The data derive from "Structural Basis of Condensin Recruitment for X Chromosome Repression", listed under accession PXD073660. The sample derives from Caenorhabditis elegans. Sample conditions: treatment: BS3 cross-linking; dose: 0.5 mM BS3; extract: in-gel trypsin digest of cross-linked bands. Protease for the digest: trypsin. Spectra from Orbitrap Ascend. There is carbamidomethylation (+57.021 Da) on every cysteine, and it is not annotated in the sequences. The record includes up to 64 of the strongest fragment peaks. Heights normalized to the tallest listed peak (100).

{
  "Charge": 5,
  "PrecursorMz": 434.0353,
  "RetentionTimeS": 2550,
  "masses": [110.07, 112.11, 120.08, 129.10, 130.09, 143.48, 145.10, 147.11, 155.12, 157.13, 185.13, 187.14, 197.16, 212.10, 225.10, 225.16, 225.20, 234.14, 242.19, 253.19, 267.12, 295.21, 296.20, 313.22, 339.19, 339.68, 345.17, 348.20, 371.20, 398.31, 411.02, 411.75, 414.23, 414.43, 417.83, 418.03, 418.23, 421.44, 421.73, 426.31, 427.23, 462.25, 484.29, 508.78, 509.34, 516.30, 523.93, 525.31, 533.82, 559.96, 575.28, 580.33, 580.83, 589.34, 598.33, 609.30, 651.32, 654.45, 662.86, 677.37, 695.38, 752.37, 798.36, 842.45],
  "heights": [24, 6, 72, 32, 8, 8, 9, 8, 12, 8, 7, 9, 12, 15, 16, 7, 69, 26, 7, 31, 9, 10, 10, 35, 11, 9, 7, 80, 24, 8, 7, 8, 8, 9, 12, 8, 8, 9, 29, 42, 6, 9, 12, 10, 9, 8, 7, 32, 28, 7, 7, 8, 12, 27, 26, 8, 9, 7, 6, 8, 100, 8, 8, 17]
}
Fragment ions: y1 = 147.11 | y2 = 234.14 | y3 = 371.20 | y4 = 484.29 | y5 = 598.33 | y6 = 695.38 | y6²⁺ = 348.20 | y7 = 842.45 | y7²⁺ = 421.73 | b2 = 242.19 | b3 = 313.22 | b4 = 426.31 | b8²⁺ = 411.75 | b10²⁺ = 525.31 | b11²⁺ = 589.34 | b12²⁺ = 662.86 | y1-H2O = 129.10 | y1-NH3 = 130.09 | y6-H2O = 677.37 | y6-H2O²⁺ = 339.19 | y6-NH3²⁺ = 339.68 | b2-NH3 = 225.16 | b3-H2O = 295.21 | b3-NH3 = 296.20 | b5-H2O = 509.34 | b10-H2O²⁺ = 516.30 | b11-H2O²⁺ = 580.33 | b11-NH3²⁺ = 580.83 | a4 = 398.31 | int. LA-CO = 157.13 | int. LA = 185.13 | int. PN = 212.10 | int. SH = 225.10 | int. PNIH = 462.25 | Imm-H = 110.07 | Imm-F = 120.08
Hits:
#1 KLALTASHINQM[+15.9949]FPNIHSK [0.99]
Calculated mass: 2165.1415 Da
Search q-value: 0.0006
Source protein: Condensin complex subunit dpy-26 (dpy-26, G5EGE9)
Location: 958-976
Species: Caenorhabditis elegans
Residues whose order the peaks leave open: K1-L2, T5-H8, I9-N10